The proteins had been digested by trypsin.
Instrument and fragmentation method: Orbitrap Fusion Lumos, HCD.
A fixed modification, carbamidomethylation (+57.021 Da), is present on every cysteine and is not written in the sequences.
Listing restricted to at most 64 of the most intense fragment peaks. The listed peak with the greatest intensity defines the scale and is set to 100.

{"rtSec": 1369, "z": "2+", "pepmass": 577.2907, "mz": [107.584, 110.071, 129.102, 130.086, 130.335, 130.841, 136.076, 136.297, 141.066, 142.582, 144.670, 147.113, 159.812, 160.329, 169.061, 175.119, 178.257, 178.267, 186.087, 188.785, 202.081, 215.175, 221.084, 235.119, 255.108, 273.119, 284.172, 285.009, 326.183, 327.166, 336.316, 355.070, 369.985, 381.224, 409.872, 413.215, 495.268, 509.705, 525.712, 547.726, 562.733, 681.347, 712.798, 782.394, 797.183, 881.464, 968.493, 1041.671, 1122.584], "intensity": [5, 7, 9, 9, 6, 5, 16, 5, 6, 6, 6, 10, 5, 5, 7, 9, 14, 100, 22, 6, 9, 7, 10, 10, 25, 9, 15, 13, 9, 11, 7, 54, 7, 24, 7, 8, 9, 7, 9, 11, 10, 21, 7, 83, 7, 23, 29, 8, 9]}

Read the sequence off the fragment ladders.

Given a precursor m/z of 577.2907 and a charge of 2+, the neutral mass equals 1152.567 Da.

Stepping through the y ions from the C-terminus, beginning from water plus a proton (19.018):
y1 147.113: +128.095 = K
y2 284.172: +137.059 = H
y3 381.224: +97.052 = P
y4 495.268: +114.044 = N
y5 681.347: +186.079 = W
y6 782.394: +101.047 = T
y7 881.464: +99.070 = V
y8 968.493: +87.029 = S
Last y ion to MH+: 185.08 = a gap, perhaps A + N, or G + Q

b series from the N-terminal end, starting value H+ (1.007):
b2 186.087: +185.080 = a gap, perhaps A + N, or G + Q
b3 273.119: +87.032 = S

Sequence with mass gaps: {185.080}SVTWNPHK.

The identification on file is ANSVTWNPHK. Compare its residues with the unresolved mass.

- AN: calculated 185.080, observed 185.080
Whole peptide: calculated 1152.568 Da, measured 1152.567.

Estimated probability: 0.99
Annotation:
m/z 147.113: y1
m/z 284.172: y2
m/z 381.224: y3
m/z 495.268: y4
m/z 681.347: y5
m/z 782.394: y6
m/z 881.464: y7
m/z 968.493: y8
m/z 186.087: b2
m/z 273.119: b3
m/z 129.102: y1-H2O
m/z 130.086: y1-NH3
m/z 169.061: b2-NH3
m/z 255.108: b3-H2O
m/z 202.081: internal NS
m/z 235.119: internal PH
m/z 110.071: immonium H